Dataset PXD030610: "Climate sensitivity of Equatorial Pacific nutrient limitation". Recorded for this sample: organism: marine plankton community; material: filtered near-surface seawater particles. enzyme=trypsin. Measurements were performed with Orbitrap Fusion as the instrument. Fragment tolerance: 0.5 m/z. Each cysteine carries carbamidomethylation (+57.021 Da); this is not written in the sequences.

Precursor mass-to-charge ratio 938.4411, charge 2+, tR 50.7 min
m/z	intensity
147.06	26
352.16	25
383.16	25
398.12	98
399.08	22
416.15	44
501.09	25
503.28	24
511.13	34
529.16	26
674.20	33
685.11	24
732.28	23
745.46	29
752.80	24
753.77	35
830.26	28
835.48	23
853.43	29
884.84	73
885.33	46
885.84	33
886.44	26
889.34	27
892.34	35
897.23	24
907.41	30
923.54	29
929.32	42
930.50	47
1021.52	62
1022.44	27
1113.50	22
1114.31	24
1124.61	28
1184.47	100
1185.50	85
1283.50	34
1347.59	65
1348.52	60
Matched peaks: y1 (147.06) | y5 (503.28) | y7 (745.46) | y8 (892.34) | y9 (1021.52) | y10 (1184.47) | y11 (1347.59) | b5 (529.16) | b9-H2O (1113.50) | b9-NH3 (1114.31) | a5 (501.09) | b4-H2O or y4-H2O (398.12) | y4 or b4 (416.15) | b5-H2O or y9++ (511.13) | b6-H2O or y11++ (674.20) | parent-H2O++ (929.32) | y9 isotope (1022.44) | y10 isotope (1185.50) | y11 isotope (1348.52)
Proposed sequence: EGNDLYYEM[Oxidation]IESGVIK (confidence 0.80); EGNDLYYEM[Oxidation]IEGSVIK (confidence 0.20)